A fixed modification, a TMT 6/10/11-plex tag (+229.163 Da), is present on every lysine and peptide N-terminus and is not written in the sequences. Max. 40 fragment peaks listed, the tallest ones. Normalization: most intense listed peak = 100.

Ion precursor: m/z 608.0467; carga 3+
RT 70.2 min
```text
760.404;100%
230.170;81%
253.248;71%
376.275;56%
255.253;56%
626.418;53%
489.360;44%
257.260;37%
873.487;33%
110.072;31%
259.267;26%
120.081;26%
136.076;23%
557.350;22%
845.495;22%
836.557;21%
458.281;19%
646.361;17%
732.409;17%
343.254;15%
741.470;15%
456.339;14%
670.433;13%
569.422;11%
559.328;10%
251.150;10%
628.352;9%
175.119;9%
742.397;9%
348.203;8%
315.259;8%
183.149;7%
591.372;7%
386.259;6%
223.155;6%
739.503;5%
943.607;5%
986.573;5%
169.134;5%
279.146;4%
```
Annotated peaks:
y1: 376.275
y2: 489.360
y3: 626.418
y4: 739.503
y5: 836.557
b1: 343.254
b2: 458.281
b3: 559.328
b4: 646.361
b5: 760.404
b6: 873.487
b7: 986.573
b4-H2O: 628.352
b5-H2O: 742.397
a1: 315.259
a5: 732.409
a6: 845.495
internal-IH-CO: 223.155
internal-IH: 251.150
internal-PIH: 348.203
imm H: 110.072
tag ion: 230.170
Peptide: IDTSNLLPIHLK
Certainty: high, 99%
PTMs: only the fixed ones
Chemical formula: C78[13C]8H146N18[15N]2O22
Calculated monoisotopic mass: 1821.1130 Da
Mass error: +2.9 ppm
Bonds covered: 11 of 11
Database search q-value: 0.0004
Measured neutral mass: 1821.118 Da
Residues the ladder does not order: none

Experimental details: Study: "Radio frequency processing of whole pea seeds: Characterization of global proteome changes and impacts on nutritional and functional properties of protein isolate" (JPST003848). Taxon: Lathyrus oleraceus subsp. oleraceus. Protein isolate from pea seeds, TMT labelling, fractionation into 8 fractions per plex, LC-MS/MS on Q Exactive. Recorded for this sample: material: seed protein isolate. Proteolysis was carried out with trypsin. The mass spectrometer was Q Exactive.